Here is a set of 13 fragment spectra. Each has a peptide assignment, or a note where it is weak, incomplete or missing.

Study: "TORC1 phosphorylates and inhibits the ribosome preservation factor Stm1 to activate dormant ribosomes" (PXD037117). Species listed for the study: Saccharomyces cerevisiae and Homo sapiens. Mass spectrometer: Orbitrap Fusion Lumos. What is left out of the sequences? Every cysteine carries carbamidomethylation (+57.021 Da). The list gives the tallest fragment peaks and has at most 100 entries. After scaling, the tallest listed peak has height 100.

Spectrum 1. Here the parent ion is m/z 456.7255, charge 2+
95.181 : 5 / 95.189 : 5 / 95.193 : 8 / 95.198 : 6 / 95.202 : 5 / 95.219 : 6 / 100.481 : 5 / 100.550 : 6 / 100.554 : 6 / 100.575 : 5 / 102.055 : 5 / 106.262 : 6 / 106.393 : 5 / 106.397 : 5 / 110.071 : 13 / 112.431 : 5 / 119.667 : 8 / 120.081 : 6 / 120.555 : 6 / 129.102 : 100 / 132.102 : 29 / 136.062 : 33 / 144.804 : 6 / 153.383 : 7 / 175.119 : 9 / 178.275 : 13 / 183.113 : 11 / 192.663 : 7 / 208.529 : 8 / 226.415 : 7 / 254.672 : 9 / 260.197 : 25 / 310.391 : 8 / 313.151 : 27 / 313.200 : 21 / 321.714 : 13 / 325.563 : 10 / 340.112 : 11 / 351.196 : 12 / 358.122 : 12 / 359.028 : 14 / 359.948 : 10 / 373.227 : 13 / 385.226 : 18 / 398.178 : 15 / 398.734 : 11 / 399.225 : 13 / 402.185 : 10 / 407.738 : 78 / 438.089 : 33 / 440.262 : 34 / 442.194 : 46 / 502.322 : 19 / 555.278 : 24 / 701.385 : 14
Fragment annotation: none
Proposed sequence: unassigned

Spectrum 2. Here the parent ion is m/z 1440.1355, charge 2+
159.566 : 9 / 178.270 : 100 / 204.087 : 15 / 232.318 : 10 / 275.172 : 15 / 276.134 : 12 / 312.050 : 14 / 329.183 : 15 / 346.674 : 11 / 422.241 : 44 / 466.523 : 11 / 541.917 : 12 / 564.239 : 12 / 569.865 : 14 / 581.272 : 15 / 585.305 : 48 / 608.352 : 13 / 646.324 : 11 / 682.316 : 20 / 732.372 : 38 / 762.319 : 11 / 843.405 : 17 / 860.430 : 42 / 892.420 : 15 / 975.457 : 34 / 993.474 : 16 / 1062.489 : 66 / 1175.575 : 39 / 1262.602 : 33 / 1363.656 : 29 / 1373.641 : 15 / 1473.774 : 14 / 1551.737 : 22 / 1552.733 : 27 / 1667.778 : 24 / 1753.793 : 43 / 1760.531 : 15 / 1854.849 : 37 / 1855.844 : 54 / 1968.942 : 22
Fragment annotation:
y2 +QK 275.172
y3 +F 422.241
y4 +Y 585.305
y5 +F 732.372
y6 +Q 860.430
y7 +D 975.457
y8 +S 1062.489
y9 +L 1175.575
y10 +S 1262.602
y11 +T 1363.656
y13 +ST 1551.737
y15 +SD 1753.793
y16 +T 1854.849
b3 +LNT 329.183
y6-17 843.405
internal QF 276.134
y13 iso1 1552.733
y16 iso1 1855.844
Proposed sequence: LNTTS[Phospho]NSNLTSDSTTSLSDQFYFQK
ID confidence: low
Other candidates: LNTTSNS[Phospho]NLTSDSTTSLSDQFYFQK (very low); LNTT[Phospho]SNSNLTSDSTTSLSDQFYFQK (very low)
Positional isomers that this scan does not fully resolve.

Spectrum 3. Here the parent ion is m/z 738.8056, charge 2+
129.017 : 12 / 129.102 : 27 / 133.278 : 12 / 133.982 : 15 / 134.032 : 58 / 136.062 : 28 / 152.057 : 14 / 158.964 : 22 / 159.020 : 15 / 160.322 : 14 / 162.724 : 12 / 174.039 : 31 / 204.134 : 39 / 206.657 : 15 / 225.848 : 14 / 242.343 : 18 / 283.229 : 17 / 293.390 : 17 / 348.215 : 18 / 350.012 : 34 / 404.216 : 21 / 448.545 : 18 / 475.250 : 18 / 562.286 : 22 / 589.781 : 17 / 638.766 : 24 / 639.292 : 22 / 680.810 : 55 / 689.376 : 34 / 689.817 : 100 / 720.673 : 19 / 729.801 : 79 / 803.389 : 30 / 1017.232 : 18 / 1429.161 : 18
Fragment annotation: none
Proposed sequence: no peptide assigned

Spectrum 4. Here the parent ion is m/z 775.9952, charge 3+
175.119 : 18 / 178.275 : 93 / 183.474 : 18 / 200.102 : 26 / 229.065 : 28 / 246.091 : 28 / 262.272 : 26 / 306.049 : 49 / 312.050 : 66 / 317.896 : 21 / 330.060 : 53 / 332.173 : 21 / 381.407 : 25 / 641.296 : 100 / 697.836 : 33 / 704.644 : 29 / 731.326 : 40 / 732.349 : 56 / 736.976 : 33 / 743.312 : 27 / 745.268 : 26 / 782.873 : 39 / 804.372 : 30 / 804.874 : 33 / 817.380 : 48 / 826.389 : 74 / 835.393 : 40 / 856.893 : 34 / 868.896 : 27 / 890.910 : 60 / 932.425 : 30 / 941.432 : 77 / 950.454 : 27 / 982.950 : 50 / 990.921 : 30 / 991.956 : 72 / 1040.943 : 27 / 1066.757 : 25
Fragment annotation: none
Proposed sequence: not identified

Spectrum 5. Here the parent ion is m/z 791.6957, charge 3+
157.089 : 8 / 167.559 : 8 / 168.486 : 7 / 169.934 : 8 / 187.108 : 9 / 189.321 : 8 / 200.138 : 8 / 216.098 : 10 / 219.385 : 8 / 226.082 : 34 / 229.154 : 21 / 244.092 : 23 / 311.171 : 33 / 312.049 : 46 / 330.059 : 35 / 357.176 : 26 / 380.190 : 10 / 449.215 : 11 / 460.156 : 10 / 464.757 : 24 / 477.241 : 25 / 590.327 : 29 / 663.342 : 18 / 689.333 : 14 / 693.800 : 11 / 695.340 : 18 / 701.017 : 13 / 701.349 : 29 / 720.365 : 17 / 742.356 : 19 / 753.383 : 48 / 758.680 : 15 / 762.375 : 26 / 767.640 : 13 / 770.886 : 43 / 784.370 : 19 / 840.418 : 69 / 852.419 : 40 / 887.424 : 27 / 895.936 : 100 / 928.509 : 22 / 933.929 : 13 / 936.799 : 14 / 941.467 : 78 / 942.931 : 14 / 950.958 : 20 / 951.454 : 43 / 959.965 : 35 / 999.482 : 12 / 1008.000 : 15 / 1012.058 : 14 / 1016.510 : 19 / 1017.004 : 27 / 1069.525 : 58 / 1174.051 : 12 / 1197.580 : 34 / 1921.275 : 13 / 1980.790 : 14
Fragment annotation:
y4 477.241
y5 +L 590.327
y6 +Y 753.383
y7 +S 840.418
y8 +T 941.467
y9 +Q 1069.525
y10 +Q 1197.580
y11(2+) +K 663.342
y12(2+) +N 720.365
y13(2+) +T 770.886
y14(2+) +Y 852.419
y15(2+) +S 895.936
y16(2+) +Q 959.965
y17(2+) +L 1016.510
y13-17(2+) 762.375
y15-17(2+) 887.424
y16-18(2+) 950.958
y16-17(2+) 951.454
y17-17(2+) 1008.000
b3-98 244.092
b4-98 357.176
internal QS 216.098
y17(2+) iso1 1017.004
Proposed sequence: S[Phospho]SSLQSYTNKQQTSYLNSTR
ID confidence: low
Other candidates: SS[Phospho]SLQSYTNKQQTSYLNSTR (very low); SSS[Phospho]LQSYTNKQQTSYLNSTR (very low)
Positional isomers that this scan does not fully resolve.

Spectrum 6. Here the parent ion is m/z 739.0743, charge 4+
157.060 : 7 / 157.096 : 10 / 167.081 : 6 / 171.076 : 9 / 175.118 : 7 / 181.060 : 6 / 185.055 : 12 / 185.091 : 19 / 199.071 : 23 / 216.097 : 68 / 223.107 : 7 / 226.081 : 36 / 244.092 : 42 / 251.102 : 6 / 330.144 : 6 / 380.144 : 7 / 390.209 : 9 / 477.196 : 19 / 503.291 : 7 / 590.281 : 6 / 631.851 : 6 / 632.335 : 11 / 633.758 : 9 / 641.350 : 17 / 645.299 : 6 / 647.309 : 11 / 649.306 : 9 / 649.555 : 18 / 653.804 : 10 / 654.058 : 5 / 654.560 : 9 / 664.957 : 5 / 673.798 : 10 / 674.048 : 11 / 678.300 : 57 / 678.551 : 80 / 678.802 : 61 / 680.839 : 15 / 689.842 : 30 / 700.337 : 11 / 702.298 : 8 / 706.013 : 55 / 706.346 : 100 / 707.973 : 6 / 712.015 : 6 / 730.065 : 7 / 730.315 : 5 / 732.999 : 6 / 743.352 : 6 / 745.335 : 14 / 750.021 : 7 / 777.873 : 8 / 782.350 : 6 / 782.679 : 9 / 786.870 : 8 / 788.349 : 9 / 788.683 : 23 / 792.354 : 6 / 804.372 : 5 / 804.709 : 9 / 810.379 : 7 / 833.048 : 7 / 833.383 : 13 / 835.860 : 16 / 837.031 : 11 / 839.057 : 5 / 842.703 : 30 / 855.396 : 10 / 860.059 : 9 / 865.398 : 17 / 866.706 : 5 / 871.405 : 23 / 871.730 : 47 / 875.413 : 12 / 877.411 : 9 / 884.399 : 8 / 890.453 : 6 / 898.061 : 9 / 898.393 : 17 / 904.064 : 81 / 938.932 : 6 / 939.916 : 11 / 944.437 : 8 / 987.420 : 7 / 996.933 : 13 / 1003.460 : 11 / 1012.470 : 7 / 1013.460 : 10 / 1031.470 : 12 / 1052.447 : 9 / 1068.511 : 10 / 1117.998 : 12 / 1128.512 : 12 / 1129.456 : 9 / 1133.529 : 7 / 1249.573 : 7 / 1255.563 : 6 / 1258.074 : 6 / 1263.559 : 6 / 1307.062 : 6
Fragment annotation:
y1 +R 175.118
y3 +TN 390.209
y4 +L 503.291
y5 +E 632.335
y7 +NE 875.413
y9 +SS[Phospho] 1129.456
y10(2+) +H 633.758
y13(2+) +GLF 792.354
y14(2+) +S 835.860
y16(2+) +AH 939.916
y17(2+) +N 996.933
y17(3+) 664.957
y19(3+) +LQ 745.335
y20(3+) +E 788.349
y21(2+) +Y 1263.559
y21(3+) 842.703
y22(2+) +S 1307.062
y22(3+) 871.730
y23(3+) +P 904.064
y23(4+) 678.300
b2 +NE 244.092
y9-98 1031.470
y14-98(2+) 786.870
y18-17(2+) 1052.447
y19-98(2+) 1068.511
y22-98(2+) 1258.074
b2-18 226.081
b10-18 1128.512
a2 216.097
internal SYE 380.144
internal EPSY 477.196
internal PSYEL 590.281
y23(4+) iso1 678.551
y23(4+) iso2 678.802
y20(3+) iso1 788.683
Proposed sequence: NEPSYELQNAHSGLFHSS[Phospho]NEELTNR
ID confidence: medium
Other candidates: NEPSYELQNAHSGLFHS[Phospho]SNEELTNR (very low)
Positional isomers that this scan does not fully resolve.

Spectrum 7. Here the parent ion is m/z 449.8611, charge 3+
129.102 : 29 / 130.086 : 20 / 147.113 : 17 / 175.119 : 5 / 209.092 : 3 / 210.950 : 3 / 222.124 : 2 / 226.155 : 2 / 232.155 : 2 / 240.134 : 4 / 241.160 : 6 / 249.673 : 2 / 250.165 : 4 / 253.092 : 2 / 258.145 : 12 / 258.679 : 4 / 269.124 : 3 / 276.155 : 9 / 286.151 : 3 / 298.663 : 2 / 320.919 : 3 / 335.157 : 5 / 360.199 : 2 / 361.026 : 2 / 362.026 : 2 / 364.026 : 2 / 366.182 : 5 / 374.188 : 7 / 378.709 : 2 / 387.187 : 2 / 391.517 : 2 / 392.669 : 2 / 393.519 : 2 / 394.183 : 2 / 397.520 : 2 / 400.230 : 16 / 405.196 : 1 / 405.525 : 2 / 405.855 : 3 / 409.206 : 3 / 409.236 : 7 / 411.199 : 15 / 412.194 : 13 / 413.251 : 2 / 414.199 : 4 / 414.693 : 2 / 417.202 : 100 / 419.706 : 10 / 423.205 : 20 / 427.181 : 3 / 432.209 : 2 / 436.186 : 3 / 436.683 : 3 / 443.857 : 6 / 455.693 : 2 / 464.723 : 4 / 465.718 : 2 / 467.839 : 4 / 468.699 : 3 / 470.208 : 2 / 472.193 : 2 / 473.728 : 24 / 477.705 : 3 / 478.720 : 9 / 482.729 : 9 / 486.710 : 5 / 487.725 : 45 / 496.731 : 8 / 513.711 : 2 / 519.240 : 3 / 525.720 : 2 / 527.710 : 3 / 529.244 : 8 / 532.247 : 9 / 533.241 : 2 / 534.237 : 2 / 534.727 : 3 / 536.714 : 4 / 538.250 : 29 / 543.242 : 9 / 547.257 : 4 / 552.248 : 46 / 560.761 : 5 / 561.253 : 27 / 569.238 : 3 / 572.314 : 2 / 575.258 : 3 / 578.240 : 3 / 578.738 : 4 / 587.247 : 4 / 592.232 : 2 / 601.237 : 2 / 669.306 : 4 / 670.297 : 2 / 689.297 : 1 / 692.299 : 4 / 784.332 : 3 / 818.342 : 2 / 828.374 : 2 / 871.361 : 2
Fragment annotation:
y1 +K 147.113
y2 +E 276.155
y3 +E 405.196
b7(2+) 472.193
b8(2+) +E 536.714
b9(2+) +E 601.237
y1-18 129.102
y1-17 130.086
y2-18 258.145
y3-18 387.187
b7-98(2+) 423.205
b8-98(2+) 487.725
b8-18(2+) 527.710
b9-98(2+) 552.248
b9-18(2+) 592.232
prec-98(3+) 417.202
prec-18(3+) 443.857
Proposed sequence: QEPHRQS[Phospho]EEK
ID confidence: high
Precursor error: -0.1 ppm

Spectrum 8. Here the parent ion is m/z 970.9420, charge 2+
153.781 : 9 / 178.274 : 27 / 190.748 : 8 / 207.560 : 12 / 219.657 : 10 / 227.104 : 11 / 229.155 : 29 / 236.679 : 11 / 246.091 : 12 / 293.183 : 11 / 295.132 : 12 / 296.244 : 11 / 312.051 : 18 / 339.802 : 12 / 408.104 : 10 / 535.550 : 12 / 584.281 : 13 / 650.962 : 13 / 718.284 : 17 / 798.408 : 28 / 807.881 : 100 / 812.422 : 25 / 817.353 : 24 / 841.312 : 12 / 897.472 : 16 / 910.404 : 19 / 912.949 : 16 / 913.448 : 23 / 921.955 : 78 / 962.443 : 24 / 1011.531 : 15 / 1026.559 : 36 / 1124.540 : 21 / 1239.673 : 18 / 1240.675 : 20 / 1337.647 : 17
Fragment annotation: none
Proposed sequence: no reliable match

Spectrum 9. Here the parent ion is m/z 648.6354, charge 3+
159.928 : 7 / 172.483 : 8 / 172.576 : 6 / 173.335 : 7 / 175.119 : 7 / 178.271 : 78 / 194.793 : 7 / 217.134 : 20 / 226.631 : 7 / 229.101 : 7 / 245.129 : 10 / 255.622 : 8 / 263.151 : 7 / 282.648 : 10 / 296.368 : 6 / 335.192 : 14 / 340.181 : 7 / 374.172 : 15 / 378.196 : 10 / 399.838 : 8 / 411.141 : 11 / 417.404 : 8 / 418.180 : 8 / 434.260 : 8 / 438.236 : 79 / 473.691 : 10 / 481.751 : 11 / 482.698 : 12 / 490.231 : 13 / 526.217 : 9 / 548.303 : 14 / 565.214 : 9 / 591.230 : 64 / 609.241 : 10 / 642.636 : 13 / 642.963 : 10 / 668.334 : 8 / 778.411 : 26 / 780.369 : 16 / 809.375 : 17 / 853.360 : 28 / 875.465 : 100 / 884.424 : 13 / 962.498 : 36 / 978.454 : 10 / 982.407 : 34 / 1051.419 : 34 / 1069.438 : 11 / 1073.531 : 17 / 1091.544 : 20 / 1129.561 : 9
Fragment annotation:
y3 +STK 335.192
y4 +V 434.260
y5 +N 548.303
y7 +MV 778.411
y8 +P 875.465
y8(2+) 438.236
y9 +S 962.498
y9(2+) 481.751
y10 +E 1091.544
y12(2+) +PF 668.334
b3 +SRS[Phospho] 411.141
b5 +PT 609.241
b7 +PF 853.360
b8 +E 982.407
b9 +S 1069.438
y10-18 1073.531
b5-18 591.230
b7-98(2+) 378.196
b7-18(2+) 418.180
b8-98 884.424
b8-18(2+) 482.698
b9-18 1051.419
b9-18(2+) 526.217
prec-18(3+) 642.636
prec-17(3+) 642.963
internal PF-28 217.134
internal PM 229.101
internal PF 245.129
internal PFE 374.172
Proposed sequence: SRS[Phospho]PTPFESPMVNVSTK
ID confidence: medium
Other candidates: S[Phospho]RSPTPFESPMVNVSTK (very low)
Positional isomers that this scan does not fully resolve.

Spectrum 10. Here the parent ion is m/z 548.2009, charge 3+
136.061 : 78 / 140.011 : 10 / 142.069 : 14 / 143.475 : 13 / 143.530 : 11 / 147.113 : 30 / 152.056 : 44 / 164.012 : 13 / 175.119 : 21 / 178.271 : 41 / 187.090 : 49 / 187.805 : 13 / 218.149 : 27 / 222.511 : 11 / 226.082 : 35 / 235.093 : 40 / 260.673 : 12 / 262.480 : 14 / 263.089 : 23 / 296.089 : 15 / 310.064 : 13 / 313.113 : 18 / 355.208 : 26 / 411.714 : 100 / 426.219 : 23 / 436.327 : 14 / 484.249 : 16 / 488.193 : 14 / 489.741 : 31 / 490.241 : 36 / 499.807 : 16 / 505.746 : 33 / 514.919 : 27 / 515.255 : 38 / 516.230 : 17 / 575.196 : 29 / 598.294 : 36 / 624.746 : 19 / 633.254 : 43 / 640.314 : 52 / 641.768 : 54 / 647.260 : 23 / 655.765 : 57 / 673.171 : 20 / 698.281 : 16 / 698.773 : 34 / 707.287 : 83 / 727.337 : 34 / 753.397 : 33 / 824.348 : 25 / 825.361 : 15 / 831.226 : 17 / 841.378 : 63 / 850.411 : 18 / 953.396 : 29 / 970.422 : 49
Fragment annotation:
y1 +K 147.113
y2 +A 218.149
y3 +H 355.208
y4 +E 484.249
y5 +N 598.294
y6 +E 727.337
y7 +N 841.378
y8 +E 970.422
b2 +MM 263.089
b5 +S[Phospho]DQ 673.171
y7-17 824.348
y8-17 953.396
y11-98(2+) 641.768
y12-98(2+) 707.287
b5-98 575.196
a2 235.093
y7-17 iso1 825.361
Proposed sequence: MMS[Phospho]DQENENEHAK
ID confidence: high
Precursor error: +0.5 ppm

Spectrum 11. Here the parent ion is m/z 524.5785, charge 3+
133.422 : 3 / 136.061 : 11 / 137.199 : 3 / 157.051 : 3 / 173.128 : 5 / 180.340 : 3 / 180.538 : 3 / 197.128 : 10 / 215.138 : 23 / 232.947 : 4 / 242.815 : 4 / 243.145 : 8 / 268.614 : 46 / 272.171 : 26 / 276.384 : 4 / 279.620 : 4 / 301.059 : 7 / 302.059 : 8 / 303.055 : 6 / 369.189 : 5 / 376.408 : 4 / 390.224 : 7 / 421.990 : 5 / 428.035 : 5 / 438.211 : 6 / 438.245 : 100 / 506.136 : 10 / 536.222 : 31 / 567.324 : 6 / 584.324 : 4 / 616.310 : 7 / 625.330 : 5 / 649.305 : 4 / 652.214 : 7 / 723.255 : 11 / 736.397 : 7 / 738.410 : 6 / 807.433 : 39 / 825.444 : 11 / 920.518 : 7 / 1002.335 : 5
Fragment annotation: none
Proposed sequence: unassigned

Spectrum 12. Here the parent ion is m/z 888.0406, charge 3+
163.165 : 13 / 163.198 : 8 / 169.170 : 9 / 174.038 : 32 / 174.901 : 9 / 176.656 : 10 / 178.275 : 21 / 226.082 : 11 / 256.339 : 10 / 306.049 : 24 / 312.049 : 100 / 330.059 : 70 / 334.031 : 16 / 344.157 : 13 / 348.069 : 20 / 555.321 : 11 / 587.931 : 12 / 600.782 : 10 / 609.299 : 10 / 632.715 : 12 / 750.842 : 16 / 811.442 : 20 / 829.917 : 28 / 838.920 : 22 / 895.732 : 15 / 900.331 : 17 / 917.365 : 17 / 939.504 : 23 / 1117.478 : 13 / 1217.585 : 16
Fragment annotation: none
Proposed sequence: not identified

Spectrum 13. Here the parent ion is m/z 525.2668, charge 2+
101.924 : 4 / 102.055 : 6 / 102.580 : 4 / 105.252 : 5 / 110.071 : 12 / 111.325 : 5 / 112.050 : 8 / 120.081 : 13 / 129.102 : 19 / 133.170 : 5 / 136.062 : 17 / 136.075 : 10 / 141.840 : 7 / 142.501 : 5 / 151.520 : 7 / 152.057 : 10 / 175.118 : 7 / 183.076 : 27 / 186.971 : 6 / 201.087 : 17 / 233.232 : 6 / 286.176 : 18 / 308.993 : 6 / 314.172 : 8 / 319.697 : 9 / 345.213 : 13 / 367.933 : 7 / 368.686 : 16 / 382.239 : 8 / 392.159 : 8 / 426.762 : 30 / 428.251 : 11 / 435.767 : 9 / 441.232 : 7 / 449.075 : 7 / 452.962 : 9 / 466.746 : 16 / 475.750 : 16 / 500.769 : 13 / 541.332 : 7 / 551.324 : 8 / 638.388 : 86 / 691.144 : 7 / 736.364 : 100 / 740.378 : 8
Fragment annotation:
y3 +PTK 345.213
y6 +PIT[Phospho] 736.364
y6(2+) 368.686
b2 +[Acetyl]-SA 201.087
b3 +I 314.172
y1-18 129.102
y4-98 428.251
y5-98 541.332
y6-98 638.388
y6-98(2+) 319.697
b2-18 183.076
a1 102.055
a3 286.176
internal PIT[Phospho] 392.159
Proposed sequence: [Acetyl]-SAIPIT[Phospho]PTK
ID confidence: high
Precursor error: -1.5 ppm